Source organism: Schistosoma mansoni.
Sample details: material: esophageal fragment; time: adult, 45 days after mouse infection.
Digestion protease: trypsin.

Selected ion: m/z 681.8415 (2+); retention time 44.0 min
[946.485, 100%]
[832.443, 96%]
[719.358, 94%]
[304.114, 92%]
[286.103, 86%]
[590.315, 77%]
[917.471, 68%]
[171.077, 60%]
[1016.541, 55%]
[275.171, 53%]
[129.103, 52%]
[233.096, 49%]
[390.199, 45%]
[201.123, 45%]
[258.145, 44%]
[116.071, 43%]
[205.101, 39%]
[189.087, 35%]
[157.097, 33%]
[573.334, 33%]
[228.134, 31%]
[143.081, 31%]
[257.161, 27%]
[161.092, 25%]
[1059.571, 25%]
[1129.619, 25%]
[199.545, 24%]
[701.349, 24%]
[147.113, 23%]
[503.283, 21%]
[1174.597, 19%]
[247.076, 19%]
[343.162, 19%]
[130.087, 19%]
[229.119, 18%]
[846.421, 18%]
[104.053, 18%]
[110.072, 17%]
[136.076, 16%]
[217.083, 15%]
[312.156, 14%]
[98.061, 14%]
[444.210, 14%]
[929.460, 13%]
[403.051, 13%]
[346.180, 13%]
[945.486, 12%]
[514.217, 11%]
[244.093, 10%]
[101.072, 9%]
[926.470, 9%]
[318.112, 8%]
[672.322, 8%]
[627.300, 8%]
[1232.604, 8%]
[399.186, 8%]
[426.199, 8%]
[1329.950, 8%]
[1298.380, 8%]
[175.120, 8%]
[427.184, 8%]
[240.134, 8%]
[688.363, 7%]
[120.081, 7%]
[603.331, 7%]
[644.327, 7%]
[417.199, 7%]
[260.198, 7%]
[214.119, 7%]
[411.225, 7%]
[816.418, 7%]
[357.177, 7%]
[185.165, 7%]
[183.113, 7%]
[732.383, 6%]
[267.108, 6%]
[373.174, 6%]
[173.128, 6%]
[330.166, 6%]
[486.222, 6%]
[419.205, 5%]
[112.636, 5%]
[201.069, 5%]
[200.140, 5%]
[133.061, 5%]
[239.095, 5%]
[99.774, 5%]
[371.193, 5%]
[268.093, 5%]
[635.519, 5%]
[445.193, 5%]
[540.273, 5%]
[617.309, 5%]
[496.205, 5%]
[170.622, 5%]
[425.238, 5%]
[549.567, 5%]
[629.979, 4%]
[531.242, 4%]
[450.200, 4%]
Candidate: STDLNLESIDQK
How sure: very strong, 99%
Chemical formula: C56H95N15O24
Theoretical neutral mass: 1361.6674 Da
Backbone bonds with an ion: 10 of 11
What each peak is: 101.072 Imm-Q, 129.103 y(1)-H2O, 130.087 y(1)-NH3, 147.113 y(1), 161.092 a(2), 171.077 b(2)-H2O, 173.128 internal SI-CO, 183.113 internal SI-H2O, 189.087 b(2), 200.140 internal LN-CO, 201.123 internal SI, 217.083 internal TD, 228.134 internal LN, 229.119 internal DL, 244.093 internal DQ, 257.161 y(2)-H2O, 258.145 y(2)-NH3, 275.171 y(2), 286.103 b(3)-H2O, 304.114 b(3), 312.156 internal TDL-H2O, 330.166 internal TDL, 343.162 internal DLN, 357.177 internal NLE, 373.174 y(3)-NH3, 390.199 y(3), 399.186 b(4)-H2O, 417.199 b(4), 444.210 internal TDLN, 445.193 internal ESID, 503.283 y(4), 514.217 b(5)-NH3, 531.242 b(5), 590.315 y(5), 627.300 b(6)-NH3, 644.327 b(6), 701.349 y(6)-H2O, 719.358 y(6), 832.443 y(7), 929.460 y(8)-NH3, 946.485 y(8), 1059.571 y(9), 1174.597 y(10)
Probably mixed in: MDATVNEVEDLK (2+, m/z 682.32): 247.076 b(2), 260.198 y(2), 318.112 b(3), 603.331 y(5), 732.383 y(6), 846.421 y(7), 945.486 y(8), 1232.604 y(11)